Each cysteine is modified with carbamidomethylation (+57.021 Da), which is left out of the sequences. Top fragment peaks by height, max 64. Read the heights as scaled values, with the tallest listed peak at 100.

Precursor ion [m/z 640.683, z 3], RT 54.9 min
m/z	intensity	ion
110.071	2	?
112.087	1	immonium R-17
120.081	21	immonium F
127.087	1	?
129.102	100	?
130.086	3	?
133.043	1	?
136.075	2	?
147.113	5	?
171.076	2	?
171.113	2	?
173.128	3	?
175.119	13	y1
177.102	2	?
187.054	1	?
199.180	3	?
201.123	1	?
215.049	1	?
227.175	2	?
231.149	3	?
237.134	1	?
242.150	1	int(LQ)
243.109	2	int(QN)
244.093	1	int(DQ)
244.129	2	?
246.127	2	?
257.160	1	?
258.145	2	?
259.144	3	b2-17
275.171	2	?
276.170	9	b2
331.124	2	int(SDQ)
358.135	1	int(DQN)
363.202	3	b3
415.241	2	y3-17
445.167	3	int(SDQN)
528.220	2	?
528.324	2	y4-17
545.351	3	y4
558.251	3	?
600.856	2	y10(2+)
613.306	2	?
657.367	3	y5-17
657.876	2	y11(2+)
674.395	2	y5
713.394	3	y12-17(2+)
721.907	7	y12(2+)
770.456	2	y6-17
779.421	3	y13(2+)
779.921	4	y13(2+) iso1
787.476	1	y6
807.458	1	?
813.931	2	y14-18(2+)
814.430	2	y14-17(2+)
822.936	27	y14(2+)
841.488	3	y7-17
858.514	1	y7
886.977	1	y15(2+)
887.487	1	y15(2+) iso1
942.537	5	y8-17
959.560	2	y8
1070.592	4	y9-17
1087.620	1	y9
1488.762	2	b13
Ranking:
#1 FKSDQNLQTALELTRR (prob. 99%)
Mods: none
Intensity explained: 49%
Cleavages seen: 14 of 15
Precursor neutral mass: 1919.027 Da
Residues the ladder does not order: T14-R15

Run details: The sample is from Homo sapiens. Sample conditions: clinical group: histologically normal; time: adult; material: rectum; extract: basic reversed-phase peptide fractionation; method: basic reversed-phase fractionation, LTQ Orbitrap Elite; fraction: 17. enzyme=trypsin. Fragmentation | HCD.